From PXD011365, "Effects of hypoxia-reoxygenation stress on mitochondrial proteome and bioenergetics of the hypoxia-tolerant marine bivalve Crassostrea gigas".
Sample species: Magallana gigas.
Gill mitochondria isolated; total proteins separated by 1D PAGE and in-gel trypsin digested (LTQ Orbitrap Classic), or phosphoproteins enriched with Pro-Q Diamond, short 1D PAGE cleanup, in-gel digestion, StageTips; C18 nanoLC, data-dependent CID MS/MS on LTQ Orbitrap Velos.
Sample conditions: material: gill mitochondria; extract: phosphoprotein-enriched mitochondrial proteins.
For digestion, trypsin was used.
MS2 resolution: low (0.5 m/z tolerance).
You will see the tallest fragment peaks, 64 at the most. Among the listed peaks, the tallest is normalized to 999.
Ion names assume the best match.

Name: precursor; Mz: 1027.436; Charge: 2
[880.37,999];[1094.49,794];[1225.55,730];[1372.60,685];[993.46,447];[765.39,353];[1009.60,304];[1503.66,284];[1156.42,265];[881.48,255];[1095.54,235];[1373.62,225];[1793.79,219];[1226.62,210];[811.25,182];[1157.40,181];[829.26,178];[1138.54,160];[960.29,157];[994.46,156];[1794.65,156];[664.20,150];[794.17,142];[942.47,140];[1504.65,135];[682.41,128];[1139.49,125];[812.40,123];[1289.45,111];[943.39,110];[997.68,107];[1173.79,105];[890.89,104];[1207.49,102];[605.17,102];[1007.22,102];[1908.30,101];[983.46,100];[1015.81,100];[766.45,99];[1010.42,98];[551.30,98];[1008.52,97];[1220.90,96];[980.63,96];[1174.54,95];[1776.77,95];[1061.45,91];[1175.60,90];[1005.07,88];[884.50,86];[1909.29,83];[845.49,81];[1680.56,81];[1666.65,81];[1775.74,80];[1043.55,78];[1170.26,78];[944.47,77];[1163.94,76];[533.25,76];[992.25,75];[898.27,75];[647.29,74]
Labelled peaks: 605.17 = y5, 765.39 = y6 +C(cam), 880.37 = y7 +D, 993.46 = y8 +L, 1094.49 = y9 +T, 1225.55 = y10 +M, 1372.60 = y11 +F, 1503.66 = y12 +M, 1666.65 = y13 +Y, 890.89 = y14++ +N, 551.30 = b4, 682.41 = b5 +M, 829.26 = b6 +F, 960.29 = b7 +M, 1061.45 = b8 +T, 1174.54 = b9 +L, 1289.45 = b10 +D, 1680.56 = b13 +C(cam)C(cam)A, 1793.79 = b14 +I, 1207.49 = y10-H2O, 533.25 = b4-H2O, 664.20 = b5-H2O, 811.25 = b6-H2O, 942.47 = b7-H2O, 1043.55 = b8-H2O, 1156.42 = b9-H2O, 1775.74 = b14-H2O, 1776.77 = b14-NH3, 766.45 = y6 M+1, 881.48 = y7 M+1, 994.46 = y8 M+1, 1095.54 = y9 M+1, 1157.40 = b9-H2O M+1, 1226.62 = y10 M+1, 1373.62 = y11 M+1, 1504.65 = y12 M+1, 1794.65 = b14 M+1
Top hit: SWNYMFMTLDC(cam)C(cam)AINK
How sure: 0.99
PTMs: carbamidomethylation on C11 and carbamidomethylation on C12; Formula: C89H132N22O26S4; Theoretical neutral mass: 2052.8566 Da; Neutral mass: 2052.857 Da; Order not fixed by the main ion series: S1-W2, C12-A13, N15-K16